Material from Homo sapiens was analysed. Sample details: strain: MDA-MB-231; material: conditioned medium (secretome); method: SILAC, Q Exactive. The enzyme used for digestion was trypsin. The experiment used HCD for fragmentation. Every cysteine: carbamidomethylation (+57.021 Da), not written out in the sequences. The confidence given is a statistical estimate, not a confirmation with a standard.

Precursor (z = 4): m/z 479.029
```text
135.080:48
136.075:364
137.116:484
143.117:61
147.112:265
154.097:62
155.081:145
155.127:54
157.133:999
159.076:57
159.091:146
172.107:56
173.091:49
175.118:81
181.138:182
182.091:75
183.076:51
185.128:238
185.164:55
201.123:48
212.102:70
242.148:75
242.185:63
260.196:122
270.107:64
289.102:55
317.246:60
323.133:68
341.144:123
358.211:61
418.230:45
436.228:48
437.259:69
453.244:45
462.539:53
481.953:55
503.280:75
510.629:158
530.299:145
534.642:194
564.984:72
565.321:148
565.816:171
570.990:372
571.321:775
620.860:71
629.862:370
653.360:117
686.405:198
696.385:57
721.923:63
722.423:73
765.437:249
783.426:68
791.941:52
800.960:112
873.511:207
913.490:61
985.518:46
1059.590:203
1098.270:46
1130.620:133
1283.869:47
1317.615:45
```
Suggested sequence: ALQASALKAWGGKKENLK (0.99)
Elemental formula: C86H145N25O24; Calculated mass: 1912.0894 Da; Protein's organism: Homo sapiens
Peak labels: y1 (147.11) | a2 (157.13) | internal-AS (159.08) | imm. W (159.09) | b2 (185.13) | internal-LQ (242.15) | y2-H2O (242.19) | y2 (260.20) | y8 2+ (437.26) | b5-H2O (453.24) | y4 (503.28) | y14 3+ (510.63) | y9 2+ (530.30) | y10 2+ (565.82) | y11-H2O 2+ (620.86) | y11 2+ (629.86) | y12 2+ (686.41) | y13 2+ (721.92) | y13 2+ 13C (722.42) | y14 2+ (765.44) | y15 2+ (800.96) | y8 (873.51) | y9 (1059.59) | y10 (1130.62)